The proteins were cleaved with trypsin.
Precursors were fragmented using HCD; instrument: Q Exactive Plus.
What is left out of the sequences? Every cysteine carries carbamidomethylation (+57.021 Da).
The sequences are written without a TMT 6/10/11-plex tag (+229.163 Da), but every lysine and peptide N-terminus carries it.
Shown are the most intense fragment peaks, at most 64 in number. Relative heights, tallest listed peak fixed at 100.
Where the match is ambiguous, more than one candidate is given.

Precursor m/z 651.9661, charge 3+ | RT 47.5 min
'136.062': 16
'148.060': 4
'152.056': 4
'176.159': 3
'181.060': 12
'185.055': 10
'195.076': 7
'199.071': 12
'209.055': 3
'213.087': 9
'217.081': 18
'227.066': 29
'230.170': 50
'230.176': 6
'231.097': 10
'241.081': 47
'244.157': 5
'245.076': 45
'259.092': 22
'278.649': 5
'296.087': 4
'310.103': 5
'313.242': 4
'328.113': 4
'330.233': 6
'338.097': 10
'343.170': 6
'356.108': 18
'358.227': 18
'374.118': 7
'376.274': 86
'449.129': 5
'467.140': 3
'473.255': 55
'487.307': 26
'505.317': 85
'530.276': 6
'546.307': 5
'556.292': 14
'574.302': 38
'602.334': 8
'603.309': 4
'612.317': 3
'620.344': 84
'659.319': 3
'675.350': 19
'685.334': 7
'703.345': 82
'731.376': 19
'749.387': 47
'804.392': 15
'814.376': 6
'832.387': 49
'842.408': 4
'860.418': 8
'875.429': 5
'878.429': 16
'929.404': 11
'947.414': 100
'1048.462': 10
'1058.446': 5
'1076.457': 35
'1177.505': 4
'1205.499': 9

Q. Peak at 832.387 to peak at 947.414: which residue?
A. The gap comes to 115.027. The residue that fits is aspartate (D), residue mass 115.027.

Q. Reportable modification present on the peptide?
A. The answer is no.

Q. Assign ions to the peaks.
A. 947.414 b6+ | 376.274 y1+ | 505.317 y2+ | 620.344 y3+ | 703.345 b4+ | 473.255 b2+ | 230.170 tag ion | 832.387 b5+ | 749.387 y4+ | 241.081 EE-H2O internal | 245.076 ED internal | 574.302 b3+ | 1076.457 b7+ | 227.066 ED-H2O internal | 487.307 y2-H2O+ | 259.092 EE internal | 675.350 a4+ | 731.376 y4-H2O+ | 358.227 b1+ | 217.081 DT internal | 356.108 EED-H2O internal | 878.429 y5+ | 804.392 a5+ | 556.292 b3-H2O+ | 199.071 DT-H2O internal | 929.404 b6-H2O+ | 1048.462 a7+ | 231.097 TE internal | 213.087 TE-H2O internal | 1205.499 b8+ | 860.418 y5-H2O+ | 602.334 y3-H2O+ | 374.118 EED internal | 685.334 b4-H2O+ | 814.376 b5-H2O+ | 330.233 a1+ | 546.307 a3+ | 244.157 y2-H2O++ | 1058.446 b7-H2O+ | 1177.505 a8+

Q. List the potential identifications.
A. QDTEEDEEEDEK (prob. 99%)